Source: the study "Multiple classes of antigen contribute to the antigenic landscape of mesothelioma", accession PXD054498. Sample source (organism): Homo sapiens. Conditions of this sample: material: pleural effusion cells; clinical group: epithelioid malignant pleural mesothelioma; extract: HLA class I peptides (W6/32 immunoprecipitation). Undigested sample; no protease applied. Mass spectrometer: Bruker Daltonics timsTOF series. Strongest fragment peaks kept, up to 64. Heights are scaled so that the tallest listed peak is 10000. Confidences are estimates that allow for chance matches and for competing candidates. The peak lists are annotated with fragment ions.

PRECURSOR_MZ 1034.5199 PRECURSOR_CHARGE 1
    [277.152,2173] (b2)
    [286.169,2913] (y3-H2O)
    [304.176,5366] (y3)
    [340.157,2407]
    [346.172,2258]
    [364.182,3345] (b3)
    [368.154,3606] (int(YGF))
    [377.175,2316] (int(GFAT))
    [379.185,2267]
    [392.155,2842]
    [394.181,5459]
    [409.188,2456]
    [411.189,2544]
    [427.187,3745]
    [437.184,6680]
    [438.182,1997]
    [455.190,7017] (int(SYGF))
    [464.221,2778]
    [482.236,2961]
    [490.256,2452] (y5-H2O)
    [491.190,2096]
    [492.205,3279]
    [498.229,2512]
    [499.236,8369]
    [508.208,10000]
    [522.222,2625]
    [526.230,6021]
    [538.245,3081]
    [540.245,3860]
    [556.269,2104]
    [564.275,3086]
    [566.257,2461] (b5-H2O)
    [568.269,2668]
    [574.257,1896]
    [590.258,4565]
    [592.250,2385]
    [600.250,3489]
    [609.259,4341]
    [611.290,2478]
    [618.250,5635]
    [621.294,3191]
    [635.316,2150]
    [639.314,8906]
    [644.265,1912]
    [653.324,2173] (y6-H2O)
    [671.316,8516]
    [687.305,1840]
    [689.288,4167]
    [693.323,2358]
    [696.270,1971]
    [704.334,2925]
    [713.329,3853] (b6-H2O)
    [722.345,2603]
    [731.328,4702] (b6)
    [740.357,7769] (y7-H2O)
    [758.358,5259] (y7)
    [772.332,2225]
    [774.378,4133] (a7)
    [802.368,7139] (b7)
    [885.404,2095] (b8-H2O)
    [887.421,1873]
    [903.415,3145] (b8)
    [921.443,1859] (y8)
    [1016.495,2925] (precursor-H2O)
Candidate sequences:
1. IYSYGFATI [99%]
Chemical formula: C51H71N9O14
Theoretical neutral mass: 1033.5120 Da
Precursor error: +0.6 ppm
Backbone bonds with an ion: 6 of 8
Protein match: Serine palmitoyltransferase 1 (SPTLC1, O15269)
Protein positions: 163-171
Species: Homo sapiens
Measured neutral mass: 1033.513 Da